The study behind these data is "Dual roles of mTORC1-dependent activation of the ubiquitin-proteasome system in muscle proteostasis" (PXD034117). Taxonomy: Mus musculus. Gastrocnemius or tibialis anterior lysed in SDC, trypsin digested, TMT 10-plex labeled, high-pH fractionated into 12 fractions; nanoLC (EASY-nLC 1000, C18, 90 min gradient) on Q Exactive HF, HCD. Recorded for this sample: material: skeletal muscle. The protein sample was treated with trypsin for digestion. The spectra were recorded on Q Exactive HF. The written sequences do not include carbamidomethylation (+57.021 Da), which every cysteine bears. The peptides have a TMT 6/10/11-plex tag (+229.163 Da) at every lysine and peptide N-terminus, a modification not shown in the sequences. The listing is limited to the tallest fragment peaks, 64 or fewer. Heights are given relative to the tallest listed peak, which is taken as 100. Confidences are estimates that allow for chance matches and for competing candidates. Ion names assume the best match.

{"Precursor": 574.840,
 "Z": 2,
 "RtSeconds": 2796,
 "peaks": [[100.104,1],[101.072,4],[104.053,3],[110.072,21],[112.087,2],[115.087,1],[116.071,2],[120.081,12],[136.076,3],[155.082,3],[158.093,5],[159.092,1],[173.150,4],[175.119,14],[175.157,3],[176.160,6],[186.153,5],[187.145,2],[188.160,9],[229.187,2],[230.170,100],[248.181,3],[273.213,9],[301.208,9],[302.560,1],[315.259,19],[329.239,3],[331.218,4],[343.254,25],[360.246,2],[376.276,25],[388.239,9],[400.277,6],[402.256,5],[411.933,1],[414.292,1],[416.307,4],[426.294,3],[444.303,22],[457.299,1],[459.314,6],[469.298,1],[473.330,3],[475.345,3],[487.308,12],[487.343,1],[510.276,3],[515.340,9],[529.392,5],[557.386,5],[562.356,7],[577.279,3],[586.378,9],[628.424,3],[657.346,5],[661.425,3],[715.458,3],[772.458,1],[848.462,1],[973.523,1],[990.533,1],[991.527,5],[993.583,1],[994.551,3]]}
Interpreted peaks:
  175.119 y1 +R
  848.462 y7
  301.208 b1 +A
  402.256 b2 +T
  515.340 b3 +L
  628.424 b4 +L
  715.458 b5 +S
  158.093 y1-NH3
  273.213 a1
  487.343 a3
  101.072 Q immonium
  104.053 M immonium
  112.087 R-NH3 immonium
  230.170 cleaved tag
First choice: ATLLSQMR
Confidence: 0.90
Modifications: only the fixed ones | Chemical formula: C46[13C]4H90N13[15N]O14S | Matched intensity: 37% | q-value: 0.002 | Source protein: Pericentrin (Pcnt, P48725) | Residues: 1207-1214 | Organism: Mus musculus | Order taken from the database: Q6-M7